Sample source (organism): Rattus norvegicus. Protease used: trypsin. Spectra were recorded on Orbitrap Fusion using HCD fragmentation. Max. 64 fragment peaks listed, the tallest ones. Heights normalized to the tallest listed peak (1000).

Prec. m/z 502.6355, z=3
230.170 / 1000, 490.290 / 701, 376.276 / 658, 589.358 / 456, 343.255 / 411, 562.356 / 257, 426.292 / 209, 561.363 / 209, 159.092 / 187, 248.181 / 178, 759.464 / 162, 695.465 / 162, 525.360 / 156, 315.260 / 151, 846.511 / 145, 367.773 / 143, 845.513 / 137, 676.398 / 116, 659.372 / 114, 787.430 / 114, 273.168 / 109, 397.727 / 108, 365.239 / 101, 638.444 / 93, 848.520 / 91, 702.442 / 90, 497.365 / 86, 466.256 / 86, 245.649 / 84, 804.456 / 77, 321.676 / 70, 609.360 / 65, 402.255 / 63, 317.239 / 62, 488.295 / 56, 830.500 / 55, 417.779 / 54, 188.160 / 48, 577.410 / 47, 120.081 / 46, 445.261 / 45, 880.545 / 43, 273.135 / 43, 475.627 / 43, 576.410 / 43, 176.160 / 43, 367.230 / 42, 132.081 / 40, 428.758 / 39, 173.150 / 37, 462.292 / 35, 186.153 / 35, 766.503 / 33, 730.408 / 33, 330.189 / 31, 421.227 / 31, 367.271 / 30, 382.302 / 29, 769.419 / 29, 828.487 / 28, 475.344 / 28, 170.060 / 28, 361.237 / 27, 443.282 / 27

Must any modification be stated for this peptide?
The answer is yes: a TMT 6/10/11-plex tag on the N-terminus, oxidation on M2 and a TMT 6/10/11-plex tag on K9.

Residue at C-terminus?
K, lysine.

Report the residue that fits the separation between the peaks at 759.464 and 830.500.
The step is 71.036; alanine (A) has residue mass 71.037 and matches it.

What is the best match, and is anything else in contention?
(tmt)-IM(ox)VLGANWK(tmt)
Chance of being right: 99%
Also possible: none found

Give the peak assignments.
159.09,Imm-W
230.17,cleaved tag
273.17,y2-NH3^2
315.26,a1
330.19,y3-NH3^2
343.26,b1
376.28,y1
426.29,b2-CH4SO
462.29,a2
490.29,b2
525.36,b3-CH4SO
561.36,a3
562.36,y2
589.36,b3
638.44,b4-CH4SO
659.37,y3-NH3
676.40,y3
695.47,b5-CH4SO
702.44,b4
730.41,y4-NH3
759.46,b5
766.50,b6-CH4SO
787.43,y5-NH3
804.46,y5
830.50,b6
880.55,b7-CH4SO

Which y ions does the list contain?
y1, y2, y3 and y5.